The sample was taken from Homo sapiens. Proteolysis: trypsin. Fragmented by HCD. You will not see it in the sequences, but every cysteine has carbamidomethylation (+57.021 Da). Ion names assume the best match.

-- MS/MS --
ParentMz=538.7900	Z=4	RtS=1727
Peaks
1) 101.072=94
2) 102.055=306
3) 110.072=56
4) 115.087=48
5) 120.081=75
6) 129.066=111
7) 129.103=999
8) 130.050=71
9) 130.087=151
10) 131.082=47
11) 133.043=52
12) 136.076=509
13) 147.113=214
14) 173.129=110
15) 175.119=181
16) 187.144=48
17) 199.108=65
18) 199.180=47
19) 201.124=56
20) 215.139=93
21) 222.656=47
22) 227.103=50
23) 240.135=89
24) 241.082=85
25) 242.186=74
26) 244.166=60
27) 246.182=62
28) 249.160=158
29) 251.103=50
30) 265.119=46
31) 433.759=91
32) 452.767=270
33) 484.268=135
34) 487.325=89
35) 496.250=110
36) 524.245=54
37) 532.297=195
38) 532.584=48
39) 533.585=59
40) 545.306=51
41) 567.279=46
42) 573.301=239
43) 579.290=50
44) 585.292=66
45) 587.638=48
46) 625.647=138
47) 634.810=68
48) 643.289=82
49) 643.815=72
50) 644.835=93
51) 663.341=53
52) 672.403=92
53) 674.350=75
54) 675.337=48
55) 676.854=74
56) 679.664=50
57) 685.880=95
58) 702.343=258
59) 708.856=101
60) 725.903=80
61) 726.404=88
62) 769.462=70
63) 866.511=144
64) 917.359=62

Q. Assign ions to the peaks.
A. 147.113: y1+ +K | 246.182: y2+ +V | 487.325: y4+ +LQ | 244.166: y4++ | 672.403: y6+ +GQ | 769.462: y7+ +P | 866.511: y8+ +P | 433.759: y8++ | 725.903: y13++ | 484.268: y13+++ | 573.301: b5+ | 702.343: b6+ +E | 579.290: b10++ | 643.815: b11++ +E | 129.103: y1-H2O+ | 130.087: y1-NH3+ | 634.810: b11-H2O++ | 545.306: a5+ | 674.350: a6+ | 585.292: int PTEKE | 101.072: Imm-Q | 102.055: Imm-E | 726.404: y13++ iso1

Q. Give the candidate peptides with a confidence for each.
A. LRSSEEPTEKEPPGQLQVK, probability 90%

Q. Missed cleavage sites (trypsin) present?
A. Count: 2. Location: after R2 and K10.